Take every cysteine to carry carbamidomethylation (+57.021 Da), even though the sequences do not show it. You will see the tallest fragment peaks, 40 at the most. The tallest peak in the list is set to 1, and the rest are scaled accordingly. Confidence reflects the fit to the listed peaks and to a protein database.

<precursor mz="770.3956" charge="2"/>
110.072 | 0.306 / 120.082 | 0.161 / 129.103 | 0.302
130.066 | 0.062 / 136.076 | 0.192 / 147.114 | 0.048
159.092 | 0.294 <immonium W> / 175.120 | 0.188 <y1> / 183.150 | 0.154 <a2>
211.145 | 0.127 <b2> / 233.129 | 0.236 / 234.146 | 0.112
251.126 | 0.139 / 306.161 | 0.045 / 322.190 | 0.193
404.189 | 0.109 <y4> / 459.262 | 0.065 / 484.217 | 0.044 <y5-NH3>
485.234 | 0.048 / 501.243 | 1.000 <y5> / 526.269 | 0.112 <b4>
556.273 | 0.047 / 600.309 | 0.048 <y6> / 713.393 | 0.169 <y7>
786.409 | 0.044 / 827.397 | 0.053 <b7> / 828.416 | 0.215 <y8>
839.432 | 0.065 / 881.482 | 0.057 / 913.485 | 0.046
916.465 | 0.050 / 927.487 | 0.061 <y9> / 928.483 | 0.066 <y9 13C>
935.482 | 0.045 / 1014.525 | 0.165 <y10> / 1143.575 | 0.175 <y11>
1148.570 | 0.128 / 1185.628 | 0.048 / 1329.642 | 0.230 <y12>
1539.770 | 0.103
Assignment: PLWESVDLVPGGDR
ID confidence: 99%
Mass error: +2.4 ppm
Share of listed intensity explained: 56%
Organism: Homo sapiens
Neutral mass: 1538.777 Da
Residues whose order the peaks leave open: P1-L2, G11-D13

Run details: Sample from Homo sapiens. MS2 fragmentation method: HCD.